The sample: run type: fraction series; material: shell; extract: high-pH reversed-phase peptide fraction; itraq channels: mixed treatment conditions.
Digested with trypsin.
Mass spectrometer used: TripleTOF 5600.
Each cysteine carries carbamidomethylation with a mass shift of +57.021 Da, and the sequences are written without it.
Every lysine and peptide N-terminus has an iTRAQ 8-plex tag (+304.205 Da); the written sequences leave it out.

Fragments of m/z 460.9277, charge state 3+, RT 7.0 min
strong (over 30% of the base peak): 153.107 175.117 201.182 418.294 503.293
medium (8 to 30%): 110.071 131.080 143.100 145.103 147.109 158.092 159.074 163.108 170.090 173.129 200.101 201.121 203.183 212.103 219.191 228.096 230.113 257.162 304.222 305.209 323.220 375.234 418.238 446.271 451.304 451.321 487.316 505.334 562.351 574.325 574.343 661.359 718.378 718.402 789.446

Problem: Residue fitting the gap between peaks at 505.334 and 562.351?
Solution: Gap 57.017: glycine (G), residue mass 57.021.

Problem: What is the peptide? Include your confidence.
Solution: LSGTGSAGATVR [99%]

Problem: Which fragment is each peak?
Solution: 131.08 [internal GT-28], 158.09 [y(1)-17], 159.07 [internal GT], 173.13 [internal TV-28], 175.12 [y(1)], 200.10 [internal AGA], 201.12 [internal TV], 212.10 [internal GAT-18], 230.11 [internal GAT], 257.16 [y(2)-17], 305.21 [tag ion], 375.23 [y(3)], 418.29 [b(1)], 446.27 [y(4)], 487.32 [b(2)-18], 503.29 [y(5)], 505.33 [b(2)], 562.35 [b(3)], 574.33 [y(6)], 661.36 [y(7)], 718.38 [y(8)], 789.45 [b(6)-18]

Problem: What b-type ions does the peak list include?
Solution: b1, b2 and b3.

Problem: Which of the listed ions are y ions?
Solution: y1, y3, y4, y5, y6, y7 and y8.

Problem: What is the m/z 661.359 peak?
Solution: m/z: 661.359 | Ion: y(7) | Description: the last 7 residues (SAGATVR), charge 1+

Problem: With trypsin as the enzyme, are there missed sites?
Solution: None.